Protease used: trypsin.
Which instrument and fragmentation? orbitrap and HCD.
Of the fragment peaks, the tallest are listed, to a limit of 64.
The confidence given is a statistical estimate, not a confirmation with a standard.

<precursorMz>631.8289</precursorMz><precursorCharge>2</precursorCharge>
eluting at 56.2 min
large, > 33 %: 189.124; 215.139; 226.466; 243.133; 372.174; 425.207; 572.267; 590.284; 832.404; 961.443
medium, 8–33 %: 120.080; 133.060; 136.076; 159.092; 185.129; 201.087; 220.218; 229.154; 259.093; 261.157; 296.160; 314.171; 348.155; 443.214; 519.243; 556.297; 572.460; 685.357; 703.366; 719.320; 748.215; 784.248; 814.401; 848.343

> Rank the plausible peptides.
#1 EIAEFLEELAV, confident, 99%

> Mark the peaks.
120.080 (imm F) | 185.129 (int IA) | 189.124 (y(2)) | 201.087 (int AE) | 215.139 (a(2)) | 243.133 (b(2)) | 259.093 (int EE) | 296.160 (b(3)-18) | 314.171 (b(3)) | 348.155 (int AEF) | 372.174 (int LEE) | 425.207 (b(4)-18) | 443.214 (b(4)) | 519.243 (int EFLE) | 572.267 (b(5)-18) | 590.284 (b(5)) | 685.357 (b(6)-18) | 703.366 (b(6)) | 814.401 (b(7)-18) | 832.404 (b(7)) | 961.443 (b(8))

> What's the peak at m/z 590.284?
The ion at m/z 590.284 is b(5), corresponding to the first 5 residues (EIAEF), charge 1+.

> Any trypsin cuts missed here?
Zero.